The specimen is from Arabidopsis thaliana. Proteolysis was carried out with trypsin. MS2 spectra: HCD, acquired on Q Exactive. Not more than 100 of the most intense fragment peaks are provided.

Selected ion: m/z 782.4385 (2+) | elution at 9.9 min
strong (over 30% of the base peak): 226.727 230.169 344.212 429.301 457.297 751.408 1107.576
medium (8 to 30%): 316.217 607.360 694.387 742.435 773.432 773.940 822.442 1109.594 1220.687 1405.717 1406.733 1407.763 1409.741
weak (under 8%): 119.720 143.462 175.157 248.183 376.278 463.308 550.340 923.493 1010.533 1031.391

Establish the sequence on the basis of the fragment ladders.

The precursor's neutral mass is 1562.862 Da, given m/z 782.4385 and charge 2+.

y series (read from the C-terminus; start 19.018, water plus a proton):
y1 376.278: +357.260 = K(+229.16)
y2 463.308: +87.030 = S
y3 550.340: +87.032 = S
y4 607.360: +57.020 = G
y5 694.387: +87.027 = S
y6 751.408: +57.021 = G
y7 822.442: +71.034 = A
y8 923.493: +101.051 = T
y9 1010.533: +87.040 = S
y10 1107.576: +97.043 = P
MH+ minus the last y ion: 456.29 = a gap (could be A + R, or L/I + N, or Q + V, after taking off the terminal +229.16, in either order)

b ions in order from the N-terminus, measured from a proton (1.007):
b1 344.212: +343.205 = N with the terminal +229.16
b2 457.297: +113.085 = L/I
b(n) 742.435: +285.138 = a gap (could be E + R, or V + W, in either order)

Peptide match [+229.1629]-NLPSTAGSGSSK[+229.1629]; calc. mass 1562.867 Da. Note that the steps do not separate L from I.

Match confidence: 0.99
Explained peaks:
- 344.21: b1
- 1107.58: y10
- 230.17: cleaved tag
- 457.30: b2
- 429.30: a2
- 751.41: y6
- 822.44: y7
- 607.36: y4
- 694.39: y5
- 316.22: a1
- 742.44: b5
- 773.94: precursor-NH3 2+
- 773.43: precursor-H2O 2+
- 1220.69: y11
- 923.49: y8
- 1010.53: y9
- 550.34: y3
- 376.28: y1
- 463.31: y2